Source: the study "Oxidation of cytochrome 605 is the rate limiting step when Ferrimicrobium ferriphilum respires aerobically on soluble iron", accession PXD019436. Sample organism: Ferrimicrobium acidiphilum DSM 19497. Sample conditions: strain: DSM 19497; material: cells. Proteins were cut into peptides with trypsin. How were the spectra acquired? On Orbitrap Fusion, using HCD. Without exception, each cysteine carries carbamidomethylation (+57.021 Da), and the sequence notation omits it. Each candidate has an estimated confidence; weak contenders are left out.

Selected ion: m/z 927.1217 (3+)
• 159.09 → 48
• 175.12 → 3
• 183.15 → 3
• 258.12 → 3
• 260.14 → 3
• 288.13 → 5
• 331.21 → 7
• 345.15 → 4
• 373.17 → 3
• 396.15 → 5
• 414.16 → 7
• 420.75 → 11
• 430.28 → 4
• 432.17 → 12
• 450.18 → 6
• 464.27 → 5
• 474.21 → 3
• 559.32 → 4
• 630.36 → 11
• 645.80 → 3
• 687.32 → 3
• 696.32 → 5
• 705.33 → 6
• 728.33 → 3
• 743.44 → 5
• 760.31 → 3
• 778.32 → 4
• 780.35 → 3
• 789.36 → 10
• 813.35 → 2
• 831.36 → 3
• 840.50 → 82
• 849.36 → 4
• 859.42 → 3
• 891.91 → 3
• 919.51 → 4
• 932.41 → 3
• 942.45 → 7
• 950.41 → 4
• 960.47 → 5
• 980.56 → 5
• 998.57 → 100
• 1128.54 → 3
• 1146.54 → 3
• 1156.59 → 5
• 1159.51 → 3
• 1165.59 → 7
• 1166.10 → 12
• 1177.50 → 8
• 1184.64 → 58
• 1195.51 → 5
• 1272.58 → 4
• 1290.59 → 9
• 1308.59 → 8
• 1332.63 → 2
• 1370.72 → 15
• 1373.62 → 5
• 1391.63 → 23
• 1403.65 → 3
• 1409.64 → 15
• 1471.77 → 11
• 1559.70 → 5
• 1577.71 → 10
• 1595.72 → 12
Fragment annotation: 175.12 (y1 +R), 331.21 (y3 +GV), 430.28 (y4 +V), 559.32 (y5 +Q[Deamidated]), 630.36 (y6 +A), 743.44 (y7 +I), 840.50 (y8 +P), 420.75 (y8(2+)), 464.27 (y9(2+) +S), 998.57 (y10 +A), 1184.64 (y11 +W), 1370.72 (y12 +W), 1471.77 (y13 +T), 1165.59 (y23(2+)), 450.18 (b5), 778.32 (b9), 849.36 (b10 +A), 950.41 (b11 +T), 1195.51 (b14 +SGT), 1308.59 (b15 +I), 1409.64 (b16 +T), 1595.72 (b17 +W), 980.56 (y10-H2O), 1156.59 (y23-H2O(2+)), 432.17 (b5-H2O), 760.31 (b9-H2O), 831.36 (b10-H2O), 1177.50 (b14-H2O), 1290.59 (b15-H2O), 1391.63 (b16-H2O), 1577.71 (b17-H2O), 258.12 (int(WA)), 260.14 (int(TW-CO)), 288.13 (int(TW)), 373.17 (int(WW)), 474.21 (int(TWW)), 159.09 (imm. W), 1166.10 (y23(2+) M+1)
Best match: SSSTSPSGSATSGTITWWASPIAQ[Deamidated]VGVR (99%)
Elemental formula: C120H187N33O43; Calculated mass: 2778.3461 Da; Matched intensity: 83%; Backbone bonds with an ion: 17 of 27; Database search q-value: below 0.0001; Source protein: Putative ABC transporter-binding protein (FEAC_27220, A0A0D8FQH5); Precursor neutral mass: 2778.343 Da